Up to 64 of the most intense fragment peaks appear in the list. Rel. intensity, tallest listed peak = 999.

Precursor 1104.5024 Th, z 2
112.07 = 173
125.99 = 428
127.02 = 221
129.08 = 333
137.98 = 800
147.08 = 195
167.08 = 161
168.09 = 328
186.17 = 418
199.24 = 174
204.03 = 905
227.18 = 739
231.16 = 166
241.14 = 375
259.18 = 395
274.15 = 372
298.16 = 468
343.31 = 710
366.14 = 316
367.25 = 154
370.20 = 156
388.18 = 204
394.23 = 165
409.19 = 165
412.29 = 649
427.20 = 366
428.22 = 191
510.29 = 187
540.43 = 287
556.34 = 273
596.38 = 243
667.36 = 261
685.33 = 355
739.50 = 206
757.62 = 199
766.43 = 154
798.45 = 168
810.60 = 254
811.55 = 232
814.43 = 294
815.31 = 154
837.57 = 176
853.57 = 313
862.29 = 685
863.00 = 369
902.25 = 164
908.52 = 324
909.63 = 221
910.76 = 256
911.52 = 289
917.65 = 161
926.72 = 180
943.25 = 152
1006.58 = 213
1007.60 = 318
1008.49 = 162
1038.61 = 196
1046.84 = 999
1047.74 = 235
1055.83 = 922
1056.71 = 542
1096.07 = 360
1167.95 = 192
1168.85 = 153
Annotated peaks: [(129.08, "y1-18"), (147.08, "y1"), (231.16, "a2"), (241.14, "b2-18"), (259.18, "b2"), (343.31, "y3"), (370.20, "b3-18"), (388.18, "b3"), (412.29, "y4-98"), (510.29, "y4"), (540.43, "y5-98"), (596.38, "b5-18"), (667.36, "b6-18"), (685.33, "b6"), (739.50, "y7-98"), (766.43, "y6"), (810.60, "y8-98"), (814.43, "b7"), (815.31, "b7 13C"), (837.57, "y7"), (862.29, "y16-98^2 or y15^2"), (908.52, "y8"), (926.72, "y17-98^2"), (943.25, "b8"), (1007.60, "y9"), (1008.49, "y9 13C"), (1038.61, "y10-98"), (1055.83, "p-98^2")]
Peptide matches:
  EEEPEAEEEEVAAKKS[Phospho]PVK - confident
Modified residues: phosphorylation on S16 | Chemical formula: C90H147N22O40P | Intensity explained: 42% | Bonds covered: 12 of 18 | Organism: Homo sapiens

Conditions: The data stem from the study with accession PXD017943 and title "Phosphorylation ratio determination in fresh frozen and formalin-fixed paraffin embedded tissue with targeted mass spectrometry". The analysed material came from Homo sapiens. The sample: material: fresh frozen brain tissue; clinical group: normal brain. Tandem mass spectra were obtained on Orbitrap Fusion Lumos. Fragments were measured at unit resolution, so match them within 0.5 m/z.